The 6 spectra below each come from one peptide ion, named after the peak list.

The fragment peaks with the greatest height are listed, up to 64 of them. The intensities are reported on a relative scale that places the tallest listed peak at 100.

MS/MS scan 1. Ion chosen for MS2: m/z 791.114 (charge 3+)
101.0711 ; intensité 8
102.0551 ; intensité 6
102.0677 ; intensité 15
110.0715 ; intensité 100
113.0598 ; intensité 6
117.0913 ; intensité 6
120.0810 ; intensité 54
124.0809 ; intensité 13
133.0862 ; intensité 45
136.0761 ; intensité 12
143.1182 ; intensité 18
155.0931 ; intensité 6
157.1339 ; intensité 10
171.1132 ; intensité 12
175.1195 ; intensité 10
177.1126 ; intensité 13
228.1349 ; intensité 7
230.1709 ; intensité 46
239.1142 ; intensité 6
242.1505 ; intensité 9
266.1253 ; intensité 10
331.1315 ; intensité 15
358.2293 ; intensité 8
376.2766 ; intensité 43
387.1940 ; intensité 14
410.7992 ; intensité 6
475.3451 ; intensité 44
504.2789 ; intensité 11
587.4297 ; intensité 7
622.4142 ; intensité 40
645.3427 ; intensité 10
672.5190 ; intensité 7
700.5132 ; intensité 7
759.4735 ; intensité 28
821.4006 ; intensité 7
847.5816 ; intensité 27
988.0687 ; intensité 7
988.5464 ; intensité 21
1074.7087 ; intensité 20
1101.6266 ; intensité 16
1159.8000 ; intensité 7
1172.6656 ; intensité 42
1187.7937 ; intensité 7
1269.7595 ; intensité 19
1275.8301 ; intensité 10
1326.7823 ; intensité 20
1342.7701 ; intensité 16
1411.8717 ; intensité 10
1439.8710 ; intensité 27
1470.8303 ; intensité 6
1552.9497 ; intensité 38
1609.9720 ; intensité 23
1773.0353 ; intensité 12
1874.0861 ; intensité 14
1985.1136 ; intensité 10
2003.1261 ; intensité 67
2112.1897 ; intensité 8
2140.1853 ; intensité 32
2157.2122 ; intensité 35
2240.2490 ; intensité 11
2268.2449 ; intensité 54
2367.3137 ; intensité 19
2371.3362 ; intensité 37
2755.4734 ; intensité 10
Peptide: [TMT6plex]-K[TMT6plex]LFIGGLSFETTDESLR (90%)
Modifications: a TMT 6/10/11-plex tag on the N-terminus and a TMT 6/10/11-plex tag on K1
Matched peaks:
101.0711 ; intensité 8 = none
102.0551 ; intensité 6 = imm. E
102.0677 ; intensité 15 = none
110.0715 ; intensité 100 = none
113.0598 ; intensité 6 = none
117.0913 ; intensité 6 = none
120.0810 ; intensité 54 = imm. F
124.0809 ; intensité 13 = none
133.0862 ; intensité 45 = none
136.0761 ; intensité 12 = none
143.1182 ; intensité 18 = none
155.0931 ; intensité 6 = none
157.1339 ; intensité 10 = none
171.1132 ; intensité 12 = none
175.1195 ; intensité 10 = y1
177.1126 ; intensité 13 = none
228.1349 ; intensité 7 = none
230.1709 ; intensité 46 = whole tag
239.1142 ; intensité 6 = none
242.1505 ; intensité 9 = none
266.1253 ; intensité 10 = none
331.1315 ; intensité 15 = none
358.2293 ; intensité 8 = none
376.2766 ; intensité 43 = none
387.1940 ; intensité 14 = none
410.7992 ; intensité 6 = none
475.3451 ; intensité 44 = none
504.2789 ; intensité 11 = y4
587.4297 ; intensité 7 = b1
622.4142 ; intensité 40 = none
645.3427 ; intensité 10 = none
672.5190 ; intensité 7 = a2
700.5132 ; intensité 7 = b2
759.4735 ; intensité 28 = none
821.4006 ; intensité 7 = y7
847.5816 ; intensité 27 = b3
988.0687 ; intensité 7 = none
988.5464 ; intensité 21 = none
1074.7087 ; intensité 20 = b6
1101.6266 ; intensité 16 = none
1159.8000 ; intensité 7 = a7
1172.6656 ; intensité 42 = none
1187.7937 ; intensité 7 = b7
1269.7595 ; intensité 19 = none
1275.8301 ; intensité 10 = none
1326.7823 ; intensité 20 = none
1342.7701 ; intensité 16 = none
1411.8717 ; intensité 10 = none
1439.8710 ; intensité 27 = none
1470.8303 ; intensité 6 = none
1552.9497 ; intensité 38 = none
1609.9720 ; intensité 23 = none
1773.0353 ; intensité 12 = none
1874.0861 ; intensité 14 = none
1985.1136 ; intensité 10 = none
2003.1261 ; intensité 67 = none
2112.1897 ; intensité 8 = none
2140.1853 ; intensité 32 = none
2157.2122 ; intensité 35 = none
2240.2490 ; intensité 11 = none
2268.2449 ; intensité 54 = none
2367.3137 ; intensité 19 = none
2371.3362 ; intensité 37 = parent
2755.4734 ; intensité 10 = none

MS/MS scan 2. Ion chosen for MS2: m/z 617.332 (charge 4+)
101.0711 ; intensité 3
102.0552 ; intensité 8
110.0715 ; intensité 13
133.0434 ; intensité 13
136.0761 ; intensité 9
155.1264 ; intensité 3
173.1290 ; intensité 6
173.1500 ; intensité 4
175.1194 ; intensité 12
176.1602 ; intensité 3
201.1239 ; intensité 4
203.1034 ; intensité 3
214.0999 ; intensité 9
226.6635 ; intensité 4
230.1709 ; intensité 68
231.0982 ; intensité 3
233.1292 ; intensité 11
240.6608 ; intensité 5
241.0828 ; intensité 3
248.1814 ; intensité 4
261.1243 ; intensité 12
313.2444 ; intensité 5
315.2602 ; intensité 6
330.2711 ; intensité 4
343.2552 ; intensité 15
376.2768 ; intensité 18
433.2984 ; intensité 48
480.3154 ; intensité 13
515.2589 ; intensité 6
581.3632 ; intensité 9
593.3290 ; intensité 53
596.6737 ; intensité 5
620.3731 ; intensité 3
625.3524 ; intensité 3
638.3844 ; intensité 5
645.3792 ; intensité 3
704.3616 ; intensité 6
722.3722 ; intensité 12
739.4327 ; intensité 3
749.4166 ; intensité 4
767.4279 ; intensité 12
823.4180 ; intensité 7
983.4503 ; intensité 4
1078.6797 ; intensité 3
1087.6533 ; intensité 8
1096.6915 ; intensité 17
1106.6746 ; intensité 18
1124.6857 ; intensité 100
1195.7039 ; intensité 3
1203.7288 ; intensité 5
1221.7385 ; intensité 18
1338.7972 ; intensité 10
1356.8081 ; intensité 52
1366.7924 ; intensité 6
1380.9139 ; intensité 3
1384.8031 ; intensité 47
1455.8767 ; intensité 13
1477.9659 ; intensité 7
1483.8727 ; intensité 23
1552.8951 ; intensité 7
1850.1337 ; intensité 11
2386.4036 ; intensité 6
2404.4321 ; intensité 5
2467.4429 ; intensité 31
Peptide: [TMT6plex]-IHTGEK[TMT6plex]PYVC[Carbamidomethyl]TEC[Carbamidomethyl]GK[TMT6plex] (99%)
Modifications: a TMT 6/10/11-plex tag on the N-terminus, a TMT 6/10/11-plex tag on K6, carbamidomethylation on C10, carbamidomethylation on C13 and a TMT 6/10/11-plex tag on K15
Matched peaks:
101.0711 ; intensité 3 = none
102.0552 ; intensité 8 = imm. E
110.0715 ; intensité 13 = imm. H
133.0434 ; intensité 13 = imm. C(cam)
136.0761 ; intensité 9 = imm. Y
155.1264 ; intensité 3 = none
173.1290 ; intensité 6 = none
173.1500 ; intensité 4 = none
175.1194 ; intensité 12 = none
176.1602 ; intensité 3 = none
201.1239 ; intensité 4 = none
203.1034 ; intensité 3 = int. TE-CO
214.0999 ; intensité 9 = none
226.6635 ; intensité 4 = none
230.1709 ; intensité 68 = whole tag
231.0982 ; intensité 3 = int. TE
233.1292 ; intensité 11 = int. PY-CO
240.6608 ; intensité 5 = b2^2
241.0828 ; intensité 3 = none
248.1814 ; intensité 4 = none
261.1243 ; intensité 12 = int. PY
313.2444 ; intensité 5 = none
315.2602 ; intensité 6 = a1
330.2711 ; intensité 4 = none
343.2552 ; intensité 15 = b1
376.2768 ; intensité 18 = y1
433.2984 ; intensité 48 = y2
480.3154 ; intensité 13 = b2
515.2589 ; intensité 6 = none
581.3632 ; intensité 9 = b3
593.3290 ; intensité 53 = y3
596.6737 ; intensité 5 = none
620.3731 ; intensité 3 = b4-H2O
625.3524 ; intensité 3 = none
638.3844 ; intensité 5 = b4
645.3792 ; intensité 3 = int. TGEK[TMT6plex]
704.3616 ; intensité 6 = y4-H2O
722.3722 ; intensité 12 = y4
739.4327 ; intensité 3 = a5
749.4166 ; intensité 4 = b5-H2O
767.4279 ; intensité 12 = b5
823.4180 ; intensité 7 = y5
983.4503 ; intensité 4 = y6
1078.6797 ; intensité 3 = none
1087.6533 ; intensité 8 = none
1096.6915 ; intensité 17 = a6
1106.6746 ; intensité 18 = b6-H2O
1124.6857 ; intensité 100 = b6
1195.7039 ; intensité 3 = none
1203.7288 ; intensité 5 = b7-H2O
1221.7385 ; intensité 18 = b7
1338.7972 ; intensité 10 = none
1356.8081 ; intensité 52 = a8
1366.7924 ; intensité 6 = b8-H2O
1380.9139 ; intensité 3 = none
1384.8031 ; intensité 47 = b8
1455.8767 ; intensité 13 = a9
1477.9659 ; intensité 7 = none
1483.8727 ; intensité 23 = b9
1552.8951 ; intensité 7 = none
1850.1337 ; intensité 11 = none
2386.4036 ; intensité 6 = none
2404.4321 ; intensité 5 = none
2467.4429 ; intensité 31 = none

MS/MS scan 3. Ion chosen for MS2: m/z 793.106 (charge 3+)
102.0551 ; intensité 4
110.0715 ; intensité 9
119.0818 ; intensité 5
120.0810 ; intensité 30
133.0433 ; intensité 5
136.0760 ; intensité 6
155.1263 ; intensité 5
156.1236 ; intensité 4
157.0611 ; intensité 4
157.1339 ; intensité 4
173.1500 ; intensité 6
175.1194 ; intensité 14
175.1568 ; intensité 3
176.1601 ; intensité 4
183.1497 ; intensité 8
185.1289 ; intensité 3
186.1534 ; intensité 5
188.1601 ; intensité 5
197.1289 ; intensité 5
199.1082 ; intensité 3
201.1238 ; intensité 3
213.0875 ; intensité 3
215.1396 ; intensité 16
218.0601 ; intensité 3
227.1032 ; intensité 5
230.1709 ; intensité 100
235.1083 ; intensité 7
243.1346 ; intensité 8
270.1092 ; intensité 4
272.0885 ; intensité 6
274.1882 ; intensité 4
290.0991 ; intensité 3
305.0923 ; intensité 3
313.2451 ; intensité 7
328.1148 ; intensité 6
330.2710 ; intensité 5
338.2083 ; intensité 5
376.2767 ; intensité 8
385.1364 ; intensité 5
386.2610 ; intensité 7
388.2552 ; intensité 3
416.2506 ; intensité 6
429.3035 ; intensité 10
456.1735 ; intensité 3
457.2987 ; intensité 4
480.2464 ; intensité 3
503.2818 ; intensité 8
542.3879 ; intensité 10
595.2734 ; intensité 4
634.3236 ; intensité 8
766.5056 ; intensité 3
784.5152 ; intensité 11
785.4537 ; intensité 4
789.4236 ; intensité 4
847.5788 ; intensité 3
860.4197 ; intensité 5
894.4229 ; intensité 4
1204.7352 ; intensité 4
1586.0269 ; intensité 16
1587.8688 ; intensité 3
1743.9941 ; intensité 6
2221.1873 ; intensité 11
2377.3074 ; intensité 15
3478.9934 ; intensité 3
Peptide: [TMT6plex]-WSMPELAEVEENK[TMT6plex]K[TMT6plex] (90%)
Modifications: a TMT 6/10/11-plex tag on the N-terminus, a TMT 6/10/11-plex tag on K13 and a TMT 6/10/11-plex tag on K14
Matched peaks:
102.0551 ; intensité 4 = imm. E
110.0715 ; intensité 9 = none
119.0818 ; intensité 5 = none
120.0810 ; intensité 30 = none
133.0433 ; intensité 5 = none
136.0760 ; intensité 6 = none
155.1263 ; intensité 5 = none
156.1236 ; intensité 4 = none
157.0611 ; intensité 4 = none
157.1339 ; intensité 4 = none
173.1500 ; intensité 6 = none
175.1194 ; intensité 14 = none
175.1568 ; intensité 3 = none
176.1601 ; intensité 4 = none
183.1497 ; intensité 8 = none
185.1289 ; intensité 3 = none
186.1534 ; intensité 5 = none
188.1601 ; intensité 5 = none
197.1289 ; intensité 5 = none
199.1082 ; intensité 3 = none
201.1238 ; intensité 3 = none
213.0875 ; intensité 3 = none
215.1396 ; intensité 16 = none
218.0601 ; intensité 3 = none
227.1032 ; intensité 5 = none
230.1709 ; intensité 100 = whole tag
235.1083 ; intensité 7 = none
243.1346 ; intensité 8 = none
270.1092 ; intensité 4 = none
272.0885 ; intensité 6 = none
274.1882 ; intensité 4 = none
290.0991 ; intensité 3 = none
305.0923 ; intensité 3 = none
313.2451 ; intensité 7 = none
328.1148 ; intensité 6 = none
330.2710 ; intensité 5 = none
338.2083 ; intensité 5 = none
376.2767 ; intensité 8 = y1
385.1364 ; intensité 5 = none
386.2610 ; intensité 7 = none
388.2552 ; intensité 3 = a1
416.2506 ; intensité 6 = b1
429.3035 ; intensité 10 = none
456.1735 ; intensité 3 = none
457.2987 ; intensité 4 = none
480.2464 ; intensité 3 = none
503.2818 ; intensité 8 = b2
542.3879 ; intensité 10 = none
595.2734 ; intensité 4 = none
634.3236 ; intensité 8 = b3
766.5056 ; intensité 3 = none
784.5152 ; intensité 11 = none
785.4537 ; intensité 4 = none
789.4236 ; intensité 4 = none
847.5788 ; intensité 3 = y3
860.4197 ; intensité 5 = b5
894.4229 ; intensité 4 = none
1204.7352 ; intensité 4 = y6
1586.0269 ; intensité 16 = none
1587.8688 ; intensité 3 = none
1743.9941 ; intensité 6 = y11
2221.1873 ; intensité 11 = none
2377.3074 ; intensité 15 = parent
3478.9934 ; intensité 3 = none

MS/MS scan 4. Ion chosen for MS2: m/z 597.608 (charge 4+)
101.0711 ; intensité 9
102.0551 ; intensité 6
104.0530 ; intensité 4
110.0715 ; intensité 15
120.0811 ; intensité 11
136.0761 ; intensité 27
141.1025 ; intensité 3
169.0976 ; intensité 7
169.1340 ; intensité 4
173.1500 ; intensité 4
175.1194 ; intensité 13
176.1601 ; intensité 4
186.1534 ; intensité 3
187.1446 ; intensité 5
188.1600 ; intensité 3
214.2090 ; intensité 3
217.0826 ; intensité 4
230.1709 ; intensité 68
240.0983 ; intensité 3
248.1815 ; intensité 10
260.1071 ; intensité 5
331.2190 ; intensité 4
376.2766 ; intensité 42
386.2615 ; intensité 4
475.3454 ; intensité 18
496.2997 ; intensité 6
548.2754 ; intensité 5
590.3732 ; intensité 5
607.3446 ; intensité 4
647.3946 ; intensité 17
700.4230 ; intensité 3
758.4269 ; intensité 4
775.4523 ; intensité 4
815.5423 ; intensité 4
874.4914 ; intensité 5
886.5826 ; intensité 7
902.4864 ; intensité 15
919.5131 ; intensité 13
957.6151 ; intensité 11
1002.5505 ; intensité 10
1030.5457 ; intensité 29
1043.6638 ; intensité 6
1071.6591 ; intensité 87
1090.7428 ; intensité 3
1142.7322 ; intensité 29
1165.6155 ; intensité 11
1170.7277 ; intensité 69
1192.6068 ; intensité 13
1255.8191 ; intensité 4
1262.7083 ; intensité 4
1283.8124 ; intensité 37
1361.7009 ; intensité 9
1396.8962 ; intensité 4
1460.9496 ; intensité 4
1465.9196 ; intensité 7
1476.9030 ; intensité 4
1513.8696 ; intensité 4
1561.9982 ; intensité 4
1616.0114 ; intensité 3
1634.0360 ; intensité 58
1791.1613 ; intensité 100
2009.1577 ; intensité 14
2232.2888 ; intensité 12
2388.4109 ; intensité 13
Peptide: [TMT6plex]-DIK[TMT6plex]AANVLLSEQGDVK[TMT6plex] (99%)
Modifications: a TMT 6/10/11-plex tag on the N-terminus, a TMT 6/10/11-plex tag on K3 and a TMT 6/10/11-plex tag on K16
Matched peaks:
101.0711 ; intensité 9 = imm. Q
102.0551 ; intensité 6 = imm. E
104.0530 ; intensité 4 = none
110.0715 ; intensité 15 = none
120.0811 ; intensité 11 = none
136.0761 ; intensité 27 = none
141.1025 ; intensité 3 = none
169.0976 ; intensité 7 = none
169.1340 ; intensité 4 = none
173.1500 ; intensité 4 = none
175.1194 ; intensité 13 = none
176.1601 ; intensité 4 = none
186.1534 ; intensité 3 = none
187.1446 ; intensité 5 = none
188.1600 ; intensité 3 = none
214.2090 ; intensité 3 = none
217.0826 ; intensité 4 = none
230.1709 ; intensité 68 = whole tag
240.0983 ; intensité 3 = none
248.1815 ; intensité 10 = none
260.1071 ; intensité 5 = none
331.2190 ; intensité 4 = none
376.2766 ; intensité 42 = y1
386.2615 ; intensité 4 = none
475.3454 ; intensité 18 = y2
496.2997 ; intensité 6 = none
548.2754 ; intensité 5 = none
590.3732 ; intensité 5 = y3
607.3446 ; intensité 4 = none
647.3946 ; intensité 17 = y4
700.4230 ; intensité 3 = none
758.4269 ; intensité 4 = y5-NH3
775.4523 ; intensité 4 = y5
815.5423 ; intensité 4 = b3
874.4914 ; intensité 5 = none
886.5826 ; intensité 7 = b4
902.4864 ; intensité 15 = none
919.5131 ; intensité 13 = none
957.6151 ; intensité 11 = b5
1002.5505 ; intensité 10 = none
1030.5457 ; intensité 29 = none
1043.6638 ; intensité 6 = a6
1071.6591 ; intensité 87 = b6
1090.7428 ; intensité 3 = none
1142.7322 ; intensité 29 = a7
1165.6155 ; intensité 11 = none
1170.7277 ; intensité 69 = b7
1192.6068 ; intensité 13 = none
1255.8191 ; intensité 4 = a8
1262.7083 ; intensité 4 = none
1283.8124 ; intensité 37 = b8
1361.7009 ; intensité 9 = none
1396.8962 ; intensité 4 = b9
1460.9496 ; intensité 4 = none
1465.9196 ; intensité 7 = b10-H2O
1476.9030 ; intensité 4 = none
1513.8696 ; intensité 4 = none
1561.9982 ; intensité 4 = none
1616.0114 ; intensité 3 = none
1634.0360 ; intensité 58 = none
1791.1613 ; intensité 100 = none
2009.1577 ; intensité 14 = none
2232.2888 ; intensité 12 = none
2388.4109 ; intensité 13 = none

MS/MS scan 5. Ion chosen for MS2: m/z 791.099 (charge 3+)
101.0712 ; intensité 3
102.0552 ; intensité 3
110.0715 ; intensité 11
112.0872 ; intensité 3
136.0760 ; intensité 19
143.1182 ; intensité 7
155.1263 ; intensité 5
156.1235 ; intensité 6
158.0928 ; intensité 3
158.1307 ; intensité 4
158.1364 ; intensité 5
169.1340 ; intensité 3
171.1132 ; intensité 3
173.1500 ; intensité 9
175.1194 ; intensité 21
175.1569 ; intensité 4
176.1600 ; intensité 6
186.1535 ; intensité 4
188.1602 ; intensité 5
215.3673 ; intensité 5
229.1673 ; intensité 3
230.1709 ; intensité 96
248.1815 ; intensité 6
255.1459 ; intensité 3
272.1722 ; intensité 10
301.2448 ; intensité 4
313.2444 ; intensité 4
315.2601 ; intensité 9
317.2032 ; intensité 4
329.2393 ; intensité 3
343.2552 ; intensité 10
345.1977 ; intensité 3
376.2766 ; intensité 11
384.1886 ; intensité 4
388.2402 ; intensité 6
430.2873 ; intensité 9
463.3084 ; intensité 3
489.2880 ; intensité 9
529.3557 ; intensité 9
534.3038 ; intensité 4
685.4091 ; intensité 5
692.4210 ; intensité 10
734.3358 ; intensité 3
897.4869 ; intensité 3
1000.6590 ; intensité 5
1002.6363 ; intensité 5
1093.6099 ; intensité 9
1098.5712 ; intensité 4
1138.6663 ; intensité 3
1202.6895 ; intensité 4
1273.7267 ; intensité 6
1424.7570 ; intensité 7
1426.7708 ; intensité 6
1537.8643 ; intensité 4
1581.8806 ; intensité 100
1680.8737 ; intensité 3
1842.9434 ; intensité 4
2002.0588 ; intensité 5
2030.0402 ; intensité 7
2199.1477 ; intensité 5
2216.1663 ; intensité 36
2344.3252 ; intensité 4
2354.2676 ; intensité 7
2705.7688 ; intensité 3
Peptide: [TMT6plex]-ISVYYNEASSHK[TMT6plex]YVPR (99%)
Modifications: a TMT 6/10/11-plex tag on the N-terminus and a TMT 6/10/11-plex tag on K12
Matched peaks:
101.0712 ; intensité 3 = none
102.0552 ; intensité 3 = imm. E
110.0715 ; intensité 11 = imm. H
112.0872 ; intensité 3 = imm. R-NH3
136.0760 ; intensité 19 = imm. Y
143.1182 ; intensité 7 = none
155.1263 ; intensité 5 = none
156.1235 ; intensité 6 = none
158.0928 ; intensité 3 = y1-NH3
158.1307 ; intensité 4 = none
158.1364 ; intensité 5 = none
169.1340 ; intensité 3 = none
171.1132 ; intensité 3 = none
173.1500 ; intensité 9 = none
175.1194 ; intensité 21 = y1
175.1569 ; intensité 4 = none
176.1600 ; intensité 6 = none
186.1535 ; intensité 4 = none
188.1602 ; intensité 5 = none
215.3673 ; intensité 5 = none
229.1673 ; intensité 3 = none
230.1709 ; intensité 96 = whole tag
248.1815 ; intensité 6 = none
255.1459 ; intensité 3 = y2-NH3
272.1722 ; intensité 10 = y2
301.2448 ; intensité 4 = none
313.2444 ; intensité 4 = none
315.2601 ; intensité 9 = a1
317.2032 ; intensité 4 = none
329.2393 ; intensité 3 = none
343.2552 ; intensité 10 = b1
345.1977 ; intensité 3 = none
376.2766 ; intensité 11 = none
384.1886 ; intensité 4 = none
388.2402 ; intensité 6 = none
430.2873 ; intensité 9 = b2
463.3084 ; intensité 3 = none
489.2880 ; intensité 9 = none
529.3557 ; intensité 9 = b3
534.3038 ; intensité 4 = y4
685.4091 ; intensité 5 = none
692.4210 ; intensité 10 = b4
734.3358 ; intensité 3 = none
897.4869 ; intensité 3 = none
1000.6590 ; intensité 5 = none
1002.6363 ; intensité 5 = none
1093.6099 ; intensité 9 = none
1098.5712 ; intensité 4 = b7
1138.6663 ; intensité 3 = none
1202.6895 ; intensité 4 = y8
1273.7267 ; intensité 6 = y9
1424.7570 ; intensité 7 = none
1426.7708 ; intensité 6 = none
1537.8643 ; intensité 4 = none
1581.8806 ; intensité 100 = none
1680.8737 ; intensité 3 = none
1842.9434 ; intensité 4 = y13
2002.0588 ; intensité 5 = none
2030.0402 ; intensité 7 = none
2199.1477 ; intensité 5 = none
2216.1663 ; intensité 36 = none
2344.3252 ; intensité 4 = none
2354.2676 ; intensité 7 = none
2705.7688 ; intensité 3 = none

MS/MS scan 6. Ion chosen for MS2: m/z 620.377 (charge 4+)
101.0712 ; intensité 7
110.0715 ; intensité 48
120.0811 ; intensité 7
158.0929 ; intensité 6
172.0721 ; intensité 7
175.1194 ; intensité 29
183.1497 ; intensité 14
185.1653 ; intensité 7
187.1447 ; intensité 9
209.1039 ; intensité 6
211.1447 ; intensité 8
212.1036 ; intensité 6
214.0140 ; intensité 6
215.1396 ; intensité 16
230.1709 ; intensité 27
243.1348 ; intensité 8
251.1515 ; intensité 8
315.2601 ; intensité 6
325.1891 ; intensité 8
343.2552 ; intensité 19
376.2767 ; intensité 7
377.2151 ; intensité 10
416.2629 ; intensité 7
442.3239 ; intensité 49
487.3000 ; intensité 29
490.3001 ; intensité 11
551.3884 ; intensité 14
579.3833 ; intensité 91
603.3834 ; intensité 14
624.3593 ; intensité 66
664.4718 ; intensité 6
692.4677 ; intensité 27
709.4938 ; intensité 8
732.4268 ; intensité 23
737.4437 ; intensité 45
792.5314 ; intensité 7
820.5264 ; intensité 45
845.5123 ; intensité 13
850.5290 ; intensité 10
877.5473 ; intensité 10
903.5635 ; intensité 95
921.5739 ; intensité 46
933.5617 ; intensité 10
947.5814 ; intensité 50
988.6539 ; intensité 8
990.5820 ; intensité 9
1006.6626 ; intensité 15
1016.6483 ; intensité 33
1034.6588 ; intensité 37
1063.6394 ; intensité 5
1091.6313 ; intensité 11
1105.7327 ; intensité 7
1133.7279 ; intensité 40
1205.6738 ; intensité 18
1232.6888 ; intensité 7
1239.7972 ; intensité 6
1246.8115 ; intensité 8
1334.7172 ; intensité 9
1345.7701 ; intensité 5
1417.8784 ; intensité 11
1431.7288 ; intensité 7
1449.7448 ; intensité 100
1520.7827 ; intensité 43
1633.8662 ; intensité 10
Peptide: [TMT6plex]-LVHLQTLVLNGNPLLHAQLR (99%)
Modifications: a TMT 6/10/11-plex tag on the N-terminus
Matched peaks:
101.0712 ; intensité 7 = imm. Q
110.0715 ; intensité 48 = imm. H
120.0811 ; intensité 7 = none
158.0929 ; intensité 6 = y1-NH3
172.0721 ; intensité 7 = int. NG
175.1194 ; intensité 29 = y1
183.1497 ; intensité 14 = int. PL-CO
185.1653 ; intensité 7 = none
187.1447 ; intensité 9 = int. TL-CO
209.1039 ; intensité 6 = int. HA
211.1447 ; intensité 8 = int. PL
212.1036 ; intensité 6 = int. NP
214.0140 ; intensité 6 = none
215.1396 ; intensité 16 = int. TL
230.1709 ; intensité 27 = whole tag
243.1348 ; intensité 8 = none
251.1515 ; intensité 8 = int. HL
315.2601 ; intensité 6 = a1
325.1891 ; intensité 8 = int. NPL
343.2552 ; intensité 19 = b1
376.2767 ; intensité 7 = none
377.2151 ; intensité 10 = none
416.2629 ; intensité 7 = y3
442.3239 ; intensité 49 = b2
487.3000 ; intensité 29 = y4
490.3001 ; intensité 11 = none
551.3884 ; intensité 14 = a3
579.3833 ; intensité 91 = b3
603.3834 ; intensité 14 = none
624.3593 ; intensité 66 = y5
664.4718 ; intensité 6 = a4
692.4677 ; intensité 27 = b4
709.4938 ; intensité 8 = none
732.4268 ; intensité 23 = none
737.4437 ; intensité 45 = y6
792.5314 ; intensité 7 = a5
820.5264 ; intensité 45 = b5
845.5123 ; intensité 13 = none
850.5290 ; intensité 10 = y7
877.5473 ; intensité 10 = none
903.5635 ; intensité 95 = b6-H2O
921.5739 ; intensité 46 = b6
933.5617 ; intensité 10 = none
947.5814 ; intensité 50 = y8
988.6539 ; intensité 8 = none
990.5820 ; intensité 9 = none
1006.6626 ; intensité 15 = a7
1016.6483 ; intensité 33 = b7-H2O
1034.6588 ; intensité 37 = b7
1063.6394 ; intensité 5 = none
1091.6313 ; intensité 11 = none
1105.7327 ; intensité 7 = a8
1133.7279 ; intensité 40 = b8
1205.6738 ; intensité 18 = none
1232.6888 ; intensité 7 = y11
1239.7972 ; intensité 6 = none
1246.8115 ; intensité 8 = b9
1334.7172 ; intensité 9 = none
1345.7701 ; intensité 5 = y12
1417.8784 ; intensité 11 = b11
1431.7288 ; intensité 7 = none
1449.7448 ; intensité 100 = none
1520.7827 ; intensité 43 = none
1633.8662 ; intensité 10 = none

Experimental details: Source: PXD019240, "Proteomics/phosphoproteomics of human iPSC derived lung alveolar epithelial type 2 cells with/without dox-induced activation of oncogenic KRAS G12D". Organism of origin: Homo sapiens. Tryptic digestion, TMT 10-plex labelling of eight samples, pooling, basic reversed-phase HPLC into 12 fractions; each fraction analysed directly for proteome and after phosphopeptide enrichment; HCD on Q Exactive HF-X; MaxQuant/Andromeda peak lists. Proteins were proteolysed with trypsin. The peptides were measured on Q Exactive HF-X. Fragment peaks have been charge-reduced to 1+ wherever their charge could be determined.